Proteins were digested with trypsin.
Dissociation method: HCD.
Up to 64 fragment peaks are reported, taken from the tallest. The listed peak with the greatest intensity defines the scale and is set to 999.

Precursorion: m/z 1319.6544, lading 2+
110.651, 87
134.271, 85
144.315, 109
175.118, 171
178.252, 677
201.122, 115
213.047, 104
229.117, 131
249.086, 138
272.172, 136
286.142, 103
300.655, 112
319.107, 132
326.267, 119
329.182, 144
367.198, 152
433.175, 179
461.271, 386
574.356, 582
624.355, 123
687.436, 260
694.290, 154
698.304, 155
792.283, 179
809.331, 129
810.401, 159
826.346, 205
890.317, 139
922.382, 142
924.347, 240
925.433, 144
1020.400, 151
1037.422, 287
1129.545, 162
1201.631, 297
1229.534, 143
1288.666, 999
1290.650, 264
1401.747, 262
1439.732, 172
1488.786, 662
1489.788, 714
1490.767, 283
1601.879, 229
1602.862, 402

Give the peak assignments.
y4 461.271; y5 574.356; y6 687.436; y11 1201.631; y12 1288.666; y13 1401.747; y14 1488.786; y15 1601.879; b2 229.117; b3 286.142; b4 433.175; b6 694.290; b8 924.347; b9 1037.422; b7-NH3 792.283; b9-NH3 1020.400; a2 201.122; internal GM[+15.9949]N 319.107; y14+i 1489.788

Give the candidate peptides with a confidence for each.
  DIGM[+15.9949]NFDDIISISGDENVILSNIK (prob. 99%)

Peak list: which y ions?
y4, y5, y6, y11, y12, y13, y14 and y15.

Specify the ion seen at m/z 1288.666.
The peak at m/z 1288.666 comes from y12, that is, the last 12 residues (SGDENVILSNIK), charge 1+.

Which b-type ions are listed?
b2, b3, b4, b6, b8 and b9.